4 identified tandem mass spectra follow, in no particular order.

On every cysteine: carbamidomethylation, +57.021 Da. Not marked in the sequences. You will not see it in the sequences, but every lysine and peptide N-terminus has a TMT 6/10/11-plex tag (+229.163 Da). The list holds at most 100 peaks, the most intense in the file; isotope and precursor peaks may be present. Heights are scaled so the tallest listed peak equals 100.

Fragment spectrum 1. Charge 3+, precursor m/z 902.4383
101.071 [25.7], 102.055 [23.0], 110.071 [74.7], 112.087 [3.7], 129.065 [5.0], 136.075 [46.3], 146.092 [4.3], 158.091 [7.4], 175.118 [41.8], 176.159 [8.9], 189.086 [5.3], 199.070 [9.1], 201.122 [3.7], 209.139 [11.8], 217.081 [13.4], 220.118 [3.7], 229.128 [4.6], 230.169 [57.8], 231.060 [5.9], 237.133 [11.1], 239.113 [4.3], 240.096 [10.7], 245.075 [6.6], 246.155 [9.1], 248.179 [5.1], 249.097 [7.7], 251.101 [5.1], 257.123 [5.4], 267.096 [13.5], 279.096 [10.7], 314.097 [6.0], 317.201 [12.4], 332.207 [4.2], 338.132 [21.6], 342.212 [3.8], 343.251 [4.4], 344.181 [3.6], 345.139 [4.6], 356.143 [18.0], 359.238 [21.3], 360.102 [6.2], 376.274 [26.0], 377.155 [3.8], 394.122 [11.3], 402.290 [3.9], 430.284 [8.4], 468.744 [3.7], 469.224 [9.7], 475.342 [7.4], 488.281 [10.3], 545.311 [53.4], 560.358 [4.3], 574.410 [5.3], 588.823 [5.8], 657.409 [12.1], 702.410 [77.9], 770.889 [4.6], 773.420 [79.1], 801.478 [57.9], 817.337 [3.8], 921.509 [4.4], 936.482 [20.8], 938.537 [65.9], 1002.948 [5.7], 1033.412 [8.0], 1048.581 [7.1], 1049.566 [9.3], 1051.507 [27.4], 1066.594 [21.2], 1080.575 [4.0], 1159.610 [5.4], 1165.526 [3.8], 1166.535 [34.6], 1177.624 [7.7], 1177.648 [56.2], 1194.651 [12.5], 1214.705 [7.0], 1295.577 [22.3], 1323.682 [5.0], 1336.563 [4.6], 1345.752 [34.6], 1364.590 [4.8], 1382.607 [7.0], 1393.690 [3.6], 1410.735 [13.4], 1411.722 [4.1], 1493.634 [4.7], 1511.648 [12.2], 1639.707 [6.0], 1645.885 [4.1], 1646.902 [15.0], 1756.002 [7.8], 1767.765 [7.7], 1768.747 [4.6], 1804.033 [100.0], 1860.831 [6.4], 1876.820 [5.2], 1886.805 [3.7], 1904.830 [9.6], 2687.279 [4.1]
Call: SLDLDYDDESEQQHVLTELAR (high, 99%)
Mods: only the fixed ones; Order taken from the database: L4-D5, L16-T17
Explained peaks: y(1) (175.12), y(2) (246.16), y(3) (359.24), y(4) (488.28), y(6) (702.41), y(7) (801.48), y(8) (938.54), y(9) (1066.59), y(10) (1194.65), y(12) (1410.74), b(1) (317.20), b(2) (430.28), b(3) (545.31), b(5) (773.42), b(6) (936.48), b(7) (1051.51), b(8) (1166.54), b(9) (1295.58), b(10) (1382.61), b(11) (1511.65), b(12) (1639.71), b(13) (1767.77), b(14) (1904.83), y(1)-NH3 (158.09), y(2)-NH3 (229.13), y(3)-NH3 (342.21), y(8)-NH3 (921.51), y(9)-H2O (1048.58), y(9)-NH3 (1049.57), y(10)-NH3 (1177.62), y(10)-H2O++ (588.82), y(12)-NH3 (1393.69), b(10)-H2O (1364.59), b(11)-H2O (1493.63), b(14)-H2O (1886.81), b(18)-NH3++ (1165.53), a(2) (402.29), a(14) (1876.82), ES-CO internal (189.09), ES-H2O internal (199.07), HV-CO internal (209.14), ES internal (217.08), DD internal (231.06), HV internal (237.13), DE internal (245.08), DY-CO internal (251.10), QQ internal (257.12), DY internal (279.10), LTE internal (344.18), SEQ internal (345.14), DDE internal (360.10), DYD internal (394.12), Q immonium (101.07), E immonium (102.06), H immonium (110.07), R-NH3 immonium (112.09), Y immonium (136.08), tag ion (230.17)

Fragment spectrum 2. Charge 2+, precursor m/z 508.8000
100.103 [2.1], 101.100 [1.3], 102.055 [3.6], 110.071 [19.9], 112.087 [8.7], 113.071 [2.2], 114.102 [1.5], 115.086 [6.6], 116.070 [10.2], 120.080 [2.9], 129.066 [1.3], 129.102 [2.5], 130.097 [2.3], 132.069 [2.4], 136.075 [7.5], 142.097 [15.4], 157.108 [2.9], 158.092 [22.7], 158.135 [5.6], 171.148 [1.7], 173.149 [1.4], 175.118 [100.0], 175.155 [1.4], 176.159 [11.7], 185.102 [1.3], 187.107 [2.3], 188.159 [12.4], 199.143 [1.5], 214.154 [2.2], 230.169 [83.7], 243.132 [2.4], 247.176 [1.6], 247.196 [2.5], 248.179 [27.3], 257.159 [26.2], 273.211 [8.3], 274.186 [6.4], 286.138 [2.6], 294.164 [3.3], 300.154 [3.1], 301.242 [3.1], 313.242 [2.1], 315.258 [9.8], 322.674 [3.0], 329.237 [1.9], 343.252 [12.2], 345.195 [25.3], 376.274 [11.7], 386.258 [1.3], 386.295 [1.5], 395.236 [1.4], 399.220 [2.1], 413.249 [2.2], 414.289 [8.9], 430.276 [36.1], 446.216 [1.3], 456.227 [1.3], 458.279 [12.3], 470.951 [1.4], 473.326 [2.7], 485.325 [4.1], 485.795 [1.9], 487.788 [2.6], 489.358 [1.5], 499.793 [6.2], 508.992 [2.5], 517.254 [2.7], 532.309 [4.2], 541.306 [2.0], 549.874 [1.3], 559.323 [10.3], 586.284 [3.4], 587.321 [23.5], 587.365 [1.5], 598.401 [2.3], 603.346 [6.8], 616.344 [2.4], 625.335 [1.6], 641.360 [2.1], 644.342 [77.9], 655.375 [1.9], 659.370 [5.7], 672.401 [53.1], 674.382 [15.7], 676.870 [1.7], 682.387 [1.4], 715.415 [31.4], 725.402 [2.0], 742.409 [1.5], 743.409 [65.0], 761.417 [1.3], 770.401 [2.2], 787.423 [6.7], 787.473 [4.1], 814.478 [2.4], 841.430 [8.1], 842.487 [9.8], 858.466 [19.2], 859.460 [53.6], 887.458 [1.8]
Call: DLEGVVR (high, 99%)
Mods: only the fixed ones; Order taken from the database: none
Explained peaks: y(1) (175.12), y(2) (274.19), y(4) (430.28), y(5) (559.32), y(6) (672.40), b(1) (345.20), b(2) (458.28), b(3) (587.32), b(4) (644.34), b(5) (743.41), y(1)-H2O (157.11), y(1)-NH3 (158.09), y(2)-NH3 (257.16), y(4)-NH3 (413.25), y(5)-H2O (541.31), y(6)-NH3 (655.38), b(5)-H2O (725.40), a(4) (616.34), a(5) (715.42), precursor-H2O++ (499.79), VV-CO internal (171.15), VV internal (199.14), LE internal (243.13), EGV internal (286.14), LEG internal (300.15), LEGV internal (399.22), E immonium (102.06), R-NH3 immonium (112.09), tag ion (230.17)

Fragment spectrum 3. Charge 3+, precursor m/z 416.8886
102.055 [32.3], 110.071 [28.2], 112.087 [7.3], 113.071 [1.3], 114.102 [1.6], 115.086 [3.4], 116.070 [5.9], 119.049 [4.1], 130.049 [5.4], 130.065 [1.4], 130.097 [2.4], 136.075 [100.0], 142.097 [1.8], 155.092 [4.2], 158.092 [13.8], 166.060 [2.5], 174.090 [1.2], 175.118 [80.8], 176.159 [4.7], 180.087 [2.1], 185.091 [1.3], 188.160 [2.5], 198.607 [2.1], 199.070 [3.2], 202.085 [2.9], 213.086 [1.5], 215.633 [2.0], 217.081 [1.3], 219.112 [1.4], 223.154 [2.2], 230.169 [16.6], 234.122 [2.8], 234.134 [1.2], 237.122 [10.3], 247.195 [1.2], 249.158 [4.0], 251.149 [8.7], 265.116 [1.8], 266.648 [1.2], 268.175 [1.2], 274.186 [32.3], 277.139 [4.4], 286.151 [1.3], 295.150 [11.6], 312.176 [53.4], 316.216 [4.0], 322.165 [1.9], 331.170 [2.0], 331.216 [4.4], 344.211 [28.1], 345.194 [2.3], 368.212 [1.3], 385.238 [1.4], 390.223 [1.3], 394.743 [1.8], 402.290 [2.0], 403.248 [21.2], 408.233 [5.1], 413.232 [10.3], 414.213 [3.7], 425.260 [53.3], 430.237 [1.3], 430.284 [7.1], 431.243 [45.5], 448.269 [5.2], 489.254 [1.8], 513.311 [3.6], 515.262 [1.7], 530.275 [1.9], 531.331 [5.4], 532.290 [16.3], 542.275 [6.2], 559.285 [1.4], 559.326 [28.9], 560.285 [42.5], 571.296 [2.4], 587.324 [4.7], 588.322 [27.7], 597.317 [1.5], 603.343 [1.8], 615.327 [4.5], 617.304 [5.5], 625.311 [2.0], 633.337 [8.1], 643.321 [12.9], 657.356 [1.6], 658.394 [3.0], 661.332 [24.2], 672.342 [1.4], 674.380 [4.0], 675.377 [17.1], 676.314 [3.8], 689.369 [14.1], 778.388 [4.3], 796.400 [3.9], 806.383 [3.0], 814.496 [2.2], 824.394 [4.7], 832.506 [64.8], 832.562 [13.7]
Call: NSETYLHR (high, 99%)
Mods: only the fixed ones; Order taken from the database: none
Explained peaks: y(1) (175.12), y(2) (312.18), y(3) (425.26), y(4) (588.32), y(5) (689.37), b(1) (344.21), b(2) (431.24), b(3) (560.29), b(4) (661.33), b(5) (824.39), y(1)-NH3 (158.09), y(2)-NH3 (295.15), y(3)-NH3 (408.23), y(4)-NH3 (571.30), y(4)-NH3++ (286.15), y(5)-NH3 (672.34), b(2)-H2O (413.23), b(2)-NH3 (414.21), b(3)-H2O (542.28), b(4)-H2O (643.32), b(5)-H2O (806.38), a(1) (316.22), a(2) (403.25), a(3) (532.29), a(4) (633.34), a(5) (796.40), SE-H2O internal (199.07), SE internal (217.08), LH-CO internal (223.15), TY-CO internal (237.12), LH internal (251.15), TY internal (265.12), TYLH internal (515.26), E immonium (102.06), H immonium (110.07), R-NH3 immonium (112.09), Y immonium (136.08), tag ion (230.17)

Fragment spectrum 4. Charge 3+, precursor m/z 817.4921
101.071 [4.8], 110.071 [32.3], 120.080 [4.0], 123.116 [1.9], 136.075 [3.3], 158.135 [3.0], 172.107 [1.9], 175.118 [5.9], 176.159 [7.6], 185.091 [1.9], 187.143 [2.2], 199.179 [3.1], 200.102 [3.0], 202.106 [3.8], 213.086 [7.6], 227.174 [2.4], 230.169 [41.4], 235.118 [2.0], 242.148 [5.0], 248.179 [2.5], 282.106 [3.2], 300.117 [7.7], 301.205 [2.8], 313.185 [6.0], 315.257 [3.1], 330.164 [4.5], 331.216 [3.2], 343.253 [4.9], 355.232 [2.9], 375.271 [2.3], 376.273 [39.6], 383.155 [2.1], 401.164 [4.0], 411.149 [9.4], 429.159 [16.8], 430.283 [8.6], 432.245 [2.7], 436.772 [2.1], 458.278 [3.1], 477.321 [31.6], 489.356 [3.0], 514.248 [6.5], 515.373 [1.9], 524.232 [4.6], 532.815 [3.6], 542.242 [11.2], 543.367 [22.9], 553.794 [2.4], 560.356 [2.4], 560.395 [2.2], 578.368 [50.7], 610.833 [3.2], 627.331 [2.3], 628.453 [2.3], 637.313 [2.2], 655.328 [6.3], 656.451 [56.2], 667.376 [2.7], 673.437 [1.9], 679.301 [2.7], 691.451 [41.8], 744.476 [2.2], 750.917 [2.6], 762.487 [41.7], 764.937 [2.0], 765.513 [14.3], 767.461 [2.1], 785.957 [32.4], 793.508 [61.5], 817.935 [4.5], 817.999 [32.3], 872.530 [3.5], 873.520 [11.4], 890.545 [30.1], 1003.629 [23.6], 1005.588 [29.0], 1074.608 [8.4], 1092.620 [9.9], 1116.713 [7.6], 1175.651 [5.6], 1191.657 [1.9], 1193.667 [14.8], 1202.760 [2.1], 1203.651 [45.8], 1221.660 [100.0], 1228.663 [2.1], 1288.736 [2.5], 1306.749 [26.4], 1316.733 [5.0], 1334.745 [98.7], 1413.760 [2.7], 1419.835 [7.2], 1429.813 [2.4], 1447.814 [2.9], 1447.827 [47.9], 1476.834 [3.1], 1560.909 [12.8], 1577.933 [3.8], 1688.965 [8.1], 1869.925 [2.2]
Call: TVLLHPDSELLLQALTTK (high, 99%)
Mods: only the fixed ones; Order taken from the database: P6-D7
Explained peaks: y(1) (376.27), y(2) (477.32), y(3) (578.37), y(4) (691.45), y(5) (762.49), y(6) (890.55), y(7) (1003.63), y(8) (1116.71), b(1) (331.22), b(2) (430.28), b(3) (543.37), b(4) (656.45), b(5) (793.51), b(7) (1005.59), b(8) (1092.62), b(9) (1221.66), b(10) (1334.75), b(11) (1447.83), b(12) (1560.91), b(13) (1688.97), y(3)-H2O (560.36), y(4)-H2O (673.44), y(5)-H2O (744.48), y(6)-H2O (872.53), y(6)-NH3 (873.52), y(6)-H2O++ (436.77), b(8)-H2O (1074.61), b(9)-H2O (1203.65), b(10)-H2O (1316.73), b(11)-H2O (1429.81), a(3) (515.37), a(4) (628.45), a(5) (765.51), a(9) (1193.67), a(10) (1306.75), a(11) (1419.84), QA-CO internal (172.11), PD-CO internal (185.09), LL-CO internal (199.18), QA internal (200.10), PD internal (213.09), LL internal (227.17), HP internal (235.12), LQ internal (242.15), PDS-H2O internal (282.11), PDS internal (300.12), LQA internal (313.19), SEL internal (330.16), LLQ internal (355.23), PDSE internal (429.16), PDSEL internal (542.24), PDSELL internal (655.33), Q immonium (101.07), H immonium (110.07), tag ion (230.17)

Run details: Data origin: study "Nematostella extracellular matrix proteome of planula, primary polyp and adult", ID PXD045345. The sample analysed here came from Nematostella vectensis. Sample conditions: material: decellularized mesoglea (extracellular matrix). The protease used was trypsin. The mass spectrometer used for acquisition was Q Exactive.